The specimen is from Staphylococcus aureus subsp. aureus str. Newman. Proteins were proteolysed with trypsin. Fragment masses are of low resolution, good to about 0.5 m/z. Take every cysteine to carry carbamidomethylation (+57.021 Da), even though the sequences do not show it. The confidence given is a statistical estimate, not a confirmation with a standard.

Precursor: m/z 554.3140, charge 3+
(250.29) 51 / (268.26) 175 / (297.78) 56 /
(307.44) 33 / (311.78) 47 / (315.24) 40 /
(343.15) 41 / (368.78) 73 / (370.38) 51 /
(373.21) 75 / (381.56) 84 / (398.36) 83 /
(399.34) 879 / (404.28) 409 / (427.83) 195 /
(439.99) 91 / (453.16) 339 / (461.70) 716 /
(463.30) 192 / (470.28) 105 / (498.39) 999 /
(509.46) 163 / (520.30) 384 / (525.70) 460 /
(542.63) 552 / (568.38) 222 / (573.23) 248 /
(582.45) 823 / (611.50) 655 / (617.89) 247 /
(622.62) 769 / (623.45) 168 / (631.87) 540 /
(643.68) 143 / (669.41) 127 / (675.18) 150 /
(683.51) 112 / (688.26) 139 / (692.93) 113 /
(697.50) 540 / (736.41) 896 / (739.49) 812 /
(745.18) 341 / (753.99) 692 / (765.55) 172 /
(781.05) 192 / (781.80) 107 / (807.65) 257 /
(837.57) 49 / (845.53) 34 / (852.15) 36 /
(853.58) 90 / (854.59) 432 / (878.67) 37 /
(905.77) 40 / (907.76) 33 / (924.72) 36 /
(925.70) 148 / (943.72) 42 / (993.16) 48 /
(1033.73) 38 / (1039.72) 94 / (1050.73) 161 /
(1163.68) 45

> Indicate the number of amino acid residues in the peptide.
Residue count: 15.

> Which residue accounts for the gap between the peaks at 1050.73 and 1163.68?
With a residue mass of 113.08, leucine or isoleucine (L/I) matches the gap of 112.95.

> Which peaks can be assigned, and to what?
268.26: y2, 399.34: y3, 498.39: y4, 611.50: y5, 739.49: y6, 370.38: y6++, 854.59: y7, 427.83: y7++, 925.70: y8, 463.30: y8++, 1039.72: y9, 520.30: y9++, 307.44: b3, 509.46: b5, 311.78: b6++, 736.41: b7, 368.78: b7++, 807.65: b8, 461.70: b9++, 1050.73: b10, 525.70: b10++, 1163.68: b11, 582.45: b11++, 631.87: b12++, 697.50: b13++, 753.99: b14++, 837.57: y7-NH3, 745.18: b14-H2O++, 404.28: b8++ or b4-H2O

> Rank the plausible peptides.
K[Label:13C(6)15N(2)]GLDSLNADQLVMLK[Label:13C(6)15N(2)]
Chance of being right: 0.99

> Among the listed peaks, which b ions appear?
b3, b5, b6, b7, b8, b9, b10, b11, b12, b13 and b14.